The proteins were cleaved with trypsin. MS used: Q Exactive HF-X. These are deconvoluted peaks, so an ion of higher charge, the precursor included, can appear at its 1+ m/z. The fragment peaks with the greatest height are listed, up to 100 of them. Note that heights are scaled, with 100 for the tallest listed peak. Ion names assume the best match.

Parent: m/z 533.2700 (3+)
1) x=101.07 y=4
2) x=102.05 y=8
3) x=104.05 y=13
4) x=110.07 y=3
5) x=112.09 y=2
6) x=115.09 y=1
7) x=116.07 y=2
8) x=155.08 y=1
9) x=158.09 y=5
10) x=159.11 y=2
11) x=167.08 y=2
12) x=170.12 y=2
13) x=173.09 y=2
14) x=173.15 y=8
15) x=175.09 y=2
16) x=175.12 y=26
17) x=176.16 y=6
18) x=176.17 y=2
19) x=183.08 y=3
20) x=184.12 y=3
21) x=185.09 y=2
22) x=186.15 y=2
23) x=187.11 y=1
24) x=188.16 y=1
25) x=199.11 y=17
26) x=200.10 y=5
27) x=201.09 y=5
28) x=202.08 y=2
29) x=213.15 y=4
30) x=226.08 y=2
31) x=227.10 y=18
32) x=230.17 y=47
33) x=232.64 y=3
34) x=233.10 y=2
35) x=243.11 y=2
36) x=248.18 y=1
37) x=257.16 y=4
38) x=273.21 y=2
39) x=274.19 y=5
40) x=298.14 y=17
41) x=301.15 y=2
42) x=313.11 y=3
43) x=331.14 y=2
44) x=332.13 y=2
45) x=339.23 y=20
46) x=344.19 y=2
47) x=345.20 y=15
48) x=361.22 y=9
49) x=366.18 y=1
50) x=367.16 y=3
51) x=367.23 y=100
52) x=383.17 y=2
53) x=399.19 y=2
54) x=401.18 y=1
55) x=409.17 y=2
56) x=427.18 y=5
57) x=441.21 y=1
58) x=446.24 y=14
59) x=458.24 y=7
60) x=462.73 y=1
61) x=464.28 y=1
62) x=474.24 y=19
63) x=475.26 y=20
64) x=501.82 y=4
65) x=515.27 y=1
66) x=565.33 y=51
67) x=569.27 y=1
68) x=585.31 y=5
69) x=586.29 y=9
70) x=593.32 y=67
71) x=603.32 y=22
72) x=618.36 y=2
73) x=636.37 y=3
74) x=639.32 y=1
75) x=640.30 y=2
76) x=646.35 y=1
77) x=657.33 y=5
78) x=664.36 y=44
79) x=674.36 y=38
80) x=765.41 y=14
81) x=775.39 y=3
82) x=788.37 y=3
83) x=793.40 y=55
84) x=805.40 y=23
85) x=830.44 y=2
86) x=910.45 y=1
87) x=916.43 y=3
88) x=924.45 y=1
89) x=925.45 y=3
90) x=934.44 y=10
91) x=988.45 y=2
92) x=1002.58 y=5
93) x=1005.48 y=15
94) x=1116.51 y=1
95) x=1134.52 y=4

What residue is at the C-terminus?
The residue is arginine (R).

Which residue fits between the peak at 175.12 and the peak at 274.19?
The spacing comes out at 99.07. That corresponds to valine (V), residue mass 99.07.

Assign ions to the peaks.
y1 175.12; y2 274.19; y3 361.22; y4 475.26; y5 603.32; y6 674.36; y7 805.40; y8 934.44; y9 1005.48; y10 1134.52; b1 367.23; b1++ 184.12; b2 464.28; b2++ 232.64; b3 593.32; b4 664.36; b5 793.40; b6 924.45; b6++ 462.73; y1-NH3 158.09; y2-NH3 257.16; y3-NH3 344.19; y4-NH3 458.24; y5-H2O 585.31; y5-NH3 586.29; y6-NH3 657.33; y7-NH3 788.37; y8-H2O 916.43; y9-NH3 988.45; y10-H2O 1116.51; b4-H2O 646.35; b5-H2O 775.39; a1 339.23; a3 565.33; a4 636.37; a5 765.41; int. SV-CO 159.11; int. EA-CO 173.09; int. EA-H2O 183.08; int. SV 187.11; int. PE-CO 199.11; int. AQ 200.10; int. EA 201.09; int. NS 202.08; int. PE 227.10; int. QN 243.11; int. PEA 298.14; int. NSV 301.15; int. MAQ 331.14; int. AEM 332.13; int. AQNS 401.18; int. PEAE 427.18; immonium Q 101.07; immonium E 102.05; immonium M 104.05; immonium H 110.07; immonium R-NH3 112.09; tag ion 230.17

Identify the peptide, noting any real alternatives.
(tmt)-HPEAEMAQNSVR
Confidence: 0.99
Competing matches: none close

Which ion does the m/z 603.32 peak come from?
The ion at m/z 603.32 is y5, corresponding to the last 5 residues (QNSVR), charge 1+.

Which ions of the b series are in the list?
b1, b2, b3, b4, b5 and b6.

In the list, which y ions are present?
y1, y2, y3, y4, y5, y6, y7, y8, y9 and y10.

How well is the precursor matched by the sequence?
The error is 0.0 ppm, given a calculated m/z of 533.2700.